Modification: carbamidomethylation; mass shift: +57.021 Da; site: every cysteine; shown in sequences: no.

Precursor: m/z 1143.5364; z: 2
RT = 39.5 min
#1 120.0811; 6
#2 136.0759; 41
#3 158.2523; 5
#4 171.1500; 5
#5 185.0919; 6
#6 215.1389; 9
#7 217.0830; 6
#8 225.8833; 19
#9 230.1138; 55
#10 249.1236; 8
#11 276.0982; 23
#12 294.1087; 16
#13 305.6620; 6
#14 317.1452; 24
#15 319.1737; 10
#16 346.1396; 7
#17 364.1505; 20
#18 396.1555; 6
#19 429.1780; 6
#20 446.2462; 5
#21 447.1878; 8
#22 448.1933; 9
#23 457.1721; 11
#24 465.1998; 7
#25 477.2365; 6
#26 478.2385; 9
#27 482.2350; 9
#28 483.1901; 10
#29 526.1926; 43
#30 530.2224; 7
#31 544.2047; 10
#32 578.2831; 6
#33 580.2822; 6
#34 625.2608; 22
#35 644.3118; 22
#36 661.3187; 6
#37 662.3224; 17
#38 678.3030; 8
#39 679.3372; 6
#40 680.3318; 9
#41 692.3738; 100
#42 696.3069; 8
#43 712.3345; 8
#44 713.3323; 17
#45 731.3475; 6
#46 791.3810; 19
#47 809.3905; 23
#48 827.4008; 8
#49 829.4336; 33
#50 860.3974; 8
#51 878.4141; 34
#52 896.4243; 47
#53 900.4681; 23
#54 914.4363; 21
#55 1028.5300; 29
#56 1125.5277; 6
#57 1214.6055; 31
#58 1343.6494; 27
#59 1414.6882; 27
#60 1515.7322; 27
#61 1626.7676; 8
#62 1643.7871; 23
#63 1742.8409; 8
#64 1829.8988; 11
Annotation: 319.17 = y3 +GSR, 482.24 = y4 +Y, 692.37 = y6 +PL, 829.43 = y7 +H, 900.47 = y8 +A, 1028.53 = y9 +Q, 1214.61 = y10 +W, 1343.65 = y11 +E, 1414.69 = y12 +A, 1515.73 = y13 +T, 1643.79 = y14 +Q, 1829.90 = y16 +SV, 294.11 = b2 +[Carbamyl]-SY, 457.17 = b3 +Y, 544.20 = b4 +S, 1626.77 = y14-NH3, 276.10 = b2-H2O, 526.19 = b4-H2O, 625.26 = b5-H2O, 429.18 = a3, 230.11 = internal QT, 136.08 = Y immonium
Top candidate: [Carbamyl]-SYYSVQTAEWQAHPLYGSR, 0.90
Elemental formula: C103H144N28O32
Precursor mass error: +3.5 ppm
Bonds covered: 14 of 18
Source protein: Prenylcysteine oxidase 1-like (Pcyox1l, Q8C7K6)
Protein positions: 414-432
Taxon: Mus musculus
Stretches of unproven order: S1-Y2, P14-L15, G17-R19

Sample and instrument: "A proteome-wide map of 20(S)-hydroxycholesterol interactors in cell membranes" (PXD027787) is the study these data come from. This one is from Mus musculus. The protease used was trypsin. Fragmentation | HCD.